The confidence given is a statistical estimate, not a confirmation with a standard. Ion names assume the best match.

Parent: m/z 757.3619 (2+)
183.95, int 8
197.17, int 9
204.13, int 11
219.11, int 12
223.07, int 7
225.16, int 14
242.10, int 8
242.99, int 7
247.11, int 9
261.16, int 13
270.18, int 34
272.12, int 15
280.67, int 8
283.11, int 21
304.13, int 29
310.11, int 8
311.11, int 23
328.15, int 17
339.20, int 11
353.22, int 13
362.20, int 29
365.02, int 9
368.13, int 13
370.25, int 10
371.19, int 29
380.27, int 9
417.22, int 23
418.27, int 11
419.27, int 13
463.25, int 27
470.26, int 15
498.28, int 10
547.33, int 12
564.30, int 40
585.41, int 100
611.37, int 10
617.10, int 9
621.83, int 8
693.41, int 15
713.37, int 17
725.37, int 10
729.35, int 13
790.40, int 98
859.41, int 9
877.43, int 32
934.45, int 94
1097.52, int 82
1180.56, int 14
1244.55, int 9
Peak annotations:
204.13  y2
247.11  internal VM[Oxidation]
261.16  y3
270.18  b3
283.11  internal M[Oxidation]Y-CO
304.13  internal GVM[Oxidation]
311.11  internal M[Oxidation]Y
328.15  internal PET
353.22  b4-CH4SO
362.20  y4
368.13  internal M[Oxidation]YG
417.22  b4
463.25  y5
564.30  y6
725.37  p-CH4SO²⁺
790.40  y8
859.41  y9-H2O
877.43  y9
934.45  y10
1097.52  y11
1180.56  y12-CH4SO
1244.55  y12
Likeliest peptide: IGVM[Oxidation]YGSPETTTGGK, near certain
Mods: oxidation on M4
Elemental formula: C64H104N16O24S
Explained intensity: 62%
Cleavages seen: 10 of 14
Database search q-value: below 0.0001
Protein: Protein RecA (recA, O52393)
Protein's organism: Chlorobaculum tepidum
Order not shown by the fragments: I1-V3, P8-E9, G14-K15

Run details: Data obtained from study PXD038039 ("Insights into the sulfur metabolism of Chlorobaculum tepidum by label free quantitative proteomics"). Derived from Chlorobaculum tepidum TLS. Conditions of this sample: material: whole cell lysate; time: 20 hours post incubation. The protease used was trypsin. The data were collected using HCD fragmentation.